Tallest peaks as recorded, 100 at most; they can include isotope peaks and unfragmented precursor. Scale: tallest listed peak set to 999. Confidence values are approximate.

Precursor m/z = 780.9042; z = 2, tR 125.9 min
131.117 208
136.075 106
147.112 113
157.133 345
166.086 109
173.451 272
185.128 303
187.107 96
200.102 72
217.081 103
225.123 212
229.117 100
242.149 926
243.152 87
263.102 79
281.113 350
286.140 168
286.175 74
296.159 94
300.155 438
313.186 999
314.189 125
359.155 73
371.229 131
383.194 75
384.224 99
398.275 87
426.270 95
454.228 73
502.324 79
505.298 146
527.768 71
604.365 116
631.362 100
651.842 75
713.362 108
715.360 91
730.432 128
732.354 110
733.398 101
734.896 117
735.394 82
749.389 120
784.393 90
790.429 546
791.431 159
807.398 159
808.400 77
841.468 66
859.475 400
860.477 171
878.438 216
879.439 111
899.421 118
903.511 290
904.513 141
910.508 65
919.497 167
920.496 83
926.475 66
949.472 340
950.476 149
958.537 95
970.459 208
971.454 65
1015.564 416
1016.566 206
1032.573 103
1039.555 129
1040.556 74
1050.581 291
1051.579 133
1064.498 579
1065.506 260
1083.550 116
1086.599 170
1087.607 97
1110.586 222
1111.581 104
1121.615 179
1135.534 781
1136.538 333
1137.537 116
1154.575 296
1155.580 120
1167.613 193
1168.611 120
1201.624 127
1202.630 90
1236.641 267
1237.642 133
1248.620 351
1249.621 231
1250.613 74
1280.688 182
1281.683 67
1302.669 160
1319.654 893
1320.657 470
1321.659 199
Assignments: 157.133 (internal AL-CO); 166.086 (y1); 185.128 (internal AL); 200.102 (internal QA); 225.123 (b2-NH3); 229.117 (internal LD); 242.149 (b2); 243.152 (b2 iso1); 263.102 (y2-H2O); 281.113 (y2); 286.140 (internal GLD); 296.159 (b3-NH3); 300.155 (internal LAD); 313.186 (b3); 314.189 (b3 iso1); 384.224 (internal QALA); 398.275 (a4); 426.270 (b4); 715.360 (y14-H2O^2); 807.398 (y7); 808.400 (y7 iso1); 878.438 (y8); 879.439 (y8 iso1); 910.508 (b9); 949.472 (y9); 950.476 (y9 iso1); 1039.555 (b10); 1040.556 (b10 iso1); 1064.498 (y10); 1065.506 (y10 iso1); 1110.586 (b11); 1111.581 (b11 iso1); 1135.534 (y11); 1136.538 (y11 iso1); 1137.537 (y11 iso2); 1167.613 (b12); 1168.611 (b12 iso1); 1248.620 (y12); 1249.621 (y12 iso1); 1280.688 (b13); 1281.683 (b13 iso1); 1319.654 (y13); 1320.657 (y13 iso1); 1321.659 (y13 iso2)
Proposed peptide: IQALADAAREAGLDF - almost certain
Calculated monoisotopic mass: 1559.7944 Da
Share of listed intensity explained: 57%
Bond coverage: 13 of 14
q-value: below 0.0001
Source protein: Large ribosomal subunit protein uL18 (rplR, C0CVH1)
Organism: [Clostridium] asparagiforme
Order not shown by the fragments: I1-Q2

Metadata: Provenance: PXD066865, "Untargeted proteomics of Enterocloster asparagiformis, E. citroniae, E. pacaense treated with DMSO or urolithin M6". The sample: material: cell lysate; treatment: vehicle (DMSO); time: 4 h. Cleavage enzyme: trypsin. Instrument for these spectra: Orbitrap Fusion.